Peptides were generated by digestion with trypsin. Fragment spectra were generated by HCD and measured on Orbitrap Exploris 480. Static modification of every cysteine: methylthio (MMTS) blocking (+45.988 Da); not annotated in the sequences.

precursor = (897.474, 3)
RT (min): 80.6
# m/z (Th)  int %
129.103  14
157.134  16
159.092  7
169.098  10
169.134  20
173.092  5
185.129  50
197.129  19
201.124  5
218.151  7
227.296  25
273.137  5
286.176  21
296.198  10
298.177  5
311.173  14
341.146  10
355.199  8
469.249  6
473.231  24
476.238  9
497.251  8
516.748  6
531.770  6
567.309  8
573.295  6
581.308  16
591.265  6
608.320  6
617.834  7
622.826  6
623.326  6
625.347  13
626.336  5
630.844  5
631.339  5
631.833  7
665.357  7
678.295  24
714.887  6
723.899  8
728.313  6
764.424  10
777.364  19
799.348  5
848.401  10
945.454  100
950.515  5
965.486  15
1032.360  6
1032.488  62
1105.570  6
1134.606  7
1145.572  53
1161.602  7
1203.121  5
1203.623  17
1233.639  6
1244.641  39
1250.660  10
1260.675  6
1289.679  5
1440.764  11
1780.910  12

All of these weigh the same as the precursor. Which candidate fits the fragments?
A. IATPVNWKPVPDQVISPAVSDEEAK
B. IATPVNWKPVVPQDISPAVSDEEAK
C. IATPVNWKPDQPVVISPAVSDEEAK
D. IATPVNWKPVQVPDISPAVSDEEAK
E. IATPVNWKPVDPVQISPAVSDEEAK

C, that is, IATPVNWKPDQPVVISPAVSDEEAK.

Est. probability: 99%
Fragment matches: 218.151 y2, 476.238 y4, 591.265 y5, 678.295 y6, 777.364 y7, 848.401 y8, 945.454 y9, 473.231 y9^2, 1032.488 y10, 516.748 y10^2, 1145.572 y11, 573.295 y11^2, 1244.641 y12, 622.826 y12^2, 1440.764 y14, 1780.910 y17, 1203.121 y22^2, 185.129 b2, 286.176 b3, 1250.660 b11, 723.899 b13^2, 129.103 y1-H2O, 201.124 y2-NH3, 1105.570 b10-NH3, 1233.639 b11-NH3, 665.357 b12-H2O^2, 714.887 b13-H2O^2, 157.134 a2, 169.098 int PA, 169.134 int PV-CO, 173.092 int AT, 197.129 int PV, 296.198 int PVV, 298.177 int TPV, 311.173 int PVN, 341.146 int PDQ, 355.199 int SPAV, 497.251 int PVNW, 625.347 int PVNWK, 159.092 Imm-W, 623.326 y12^2 isotope